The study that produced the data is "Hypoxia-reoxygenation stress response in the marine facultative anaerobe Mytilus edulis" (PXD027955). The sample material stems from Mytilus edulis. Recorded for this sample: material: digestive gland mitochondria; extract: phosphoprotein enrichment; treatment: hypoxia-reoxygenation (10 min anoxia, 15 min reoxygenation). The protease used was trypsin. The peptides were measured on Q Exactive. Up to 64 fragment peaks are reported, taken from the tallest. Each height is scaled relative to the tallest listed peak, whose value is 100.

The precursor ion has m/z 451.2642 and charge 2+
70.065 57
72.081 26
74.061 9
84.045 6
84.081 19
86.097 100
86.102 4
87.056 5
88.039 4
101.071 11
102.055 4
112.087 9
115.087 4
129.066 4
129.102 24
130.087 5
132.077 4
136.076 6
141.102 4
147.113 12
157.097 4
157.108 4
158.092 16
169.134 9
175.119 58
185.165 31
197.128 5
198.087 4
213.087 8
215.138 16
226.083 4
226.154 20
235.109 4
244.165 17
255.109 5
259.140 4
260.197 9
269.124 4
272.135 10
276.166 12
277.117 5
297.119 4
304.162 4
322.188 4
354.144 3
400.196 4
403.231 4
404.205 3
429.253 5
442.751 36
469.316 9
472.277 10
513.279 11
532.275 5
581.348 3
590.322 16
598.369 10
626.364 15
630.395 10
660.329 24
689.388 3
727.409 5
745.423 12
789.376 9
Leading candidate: RDQLLTR
Confidence: 99%
Modifications: none; Formula: C37H68N14O12; Error: -0.3 ppm; Share of listed intensity explained: 45%; Backbone bonds with an ion: 6 of 6; Protein: SPTA (MEDL_68691, A0A8S3VPY6); Position in protein: 582-588
Marked peaks: 74.06 T immonium, 84.05 Q-NH3 immonium, 86.10 L/I immonium, 88.04 D immonium, 101.07 Q immonium, 112.09 R-NH3 immonium, 157.11 y1-H2O, 158.09 y1-NH3, 175.12 y1, 255.11 b2-NH3, 259.14 y2-NH3, 272.14 b2, 276.17 y2, 400.20 b3, 442.75 precursor-NH3++, 513.28 b4, 598.37 a5, 626.36 b5, 630.40 y5, 727.41 b6, 745.42 y6